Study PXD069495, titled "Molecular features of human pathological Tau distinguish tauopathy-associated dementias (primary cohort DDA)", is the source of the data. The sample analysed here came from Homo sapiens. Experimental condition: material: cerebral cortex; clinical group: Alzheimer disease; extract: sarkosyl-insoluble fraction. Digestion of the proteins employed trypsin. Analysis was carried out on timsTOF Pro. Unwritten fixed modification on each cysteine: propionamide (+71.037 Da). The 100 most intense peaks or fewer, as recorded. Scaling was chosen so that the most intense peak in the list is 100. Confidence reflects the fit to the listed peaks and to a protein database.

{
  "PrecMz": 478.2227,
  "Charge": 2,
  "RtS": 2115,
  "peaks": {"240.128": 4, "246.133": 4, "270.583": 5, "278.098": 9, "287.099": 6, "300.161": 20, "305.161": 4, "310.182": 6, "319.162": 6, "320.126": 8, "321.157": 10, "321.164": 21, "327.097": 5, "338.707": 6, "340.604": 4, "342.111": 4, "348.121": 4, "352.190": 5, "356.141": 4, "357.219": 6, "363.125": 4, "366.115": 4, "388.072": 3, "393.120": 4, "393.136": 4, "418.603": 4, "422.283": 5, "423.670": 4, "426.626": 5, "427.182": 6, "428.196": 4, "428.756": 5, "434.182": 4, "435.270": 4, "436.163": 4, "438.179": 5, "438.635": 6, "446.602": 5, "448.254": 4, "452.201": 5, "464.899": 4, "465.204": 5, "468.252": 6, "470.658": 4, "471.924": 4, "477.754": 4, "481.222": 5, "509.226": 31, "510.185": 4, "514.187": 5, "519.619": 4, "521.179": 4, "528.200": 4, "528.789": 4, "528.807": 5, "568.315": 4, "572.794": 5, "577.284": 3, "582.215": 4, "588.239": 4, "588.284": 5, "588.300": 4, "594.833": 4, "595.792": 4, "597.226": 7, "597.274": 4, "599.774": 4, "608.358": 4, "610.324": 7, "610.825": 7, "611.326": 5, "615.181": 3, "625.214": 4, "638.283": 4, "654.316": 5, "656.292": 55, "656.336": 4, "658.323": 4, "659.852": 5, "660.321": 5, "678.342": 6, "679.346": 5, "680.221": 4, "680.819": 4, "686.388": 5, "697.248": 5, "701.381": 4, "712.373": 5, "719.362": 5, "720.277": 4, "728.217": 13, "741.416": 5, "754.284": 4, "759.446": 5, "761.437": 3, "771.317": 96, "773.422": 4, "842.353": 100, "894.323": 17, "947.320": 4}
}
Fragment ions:
321.157 y2 +CK
452.201 y3 +M
509.226 y4 +G
656.292 y5 +F
771.317 y6 +D
842.353 y7 +A
300.161 b3 +IAD
754.284 y6-NH3
320.126 internal DFG
510.185 internal FGMC
Match: IADFGMCK
Confidence: 65%
Other candidates: LADFGMCK [35%]
Neutral mass: 954.431 Da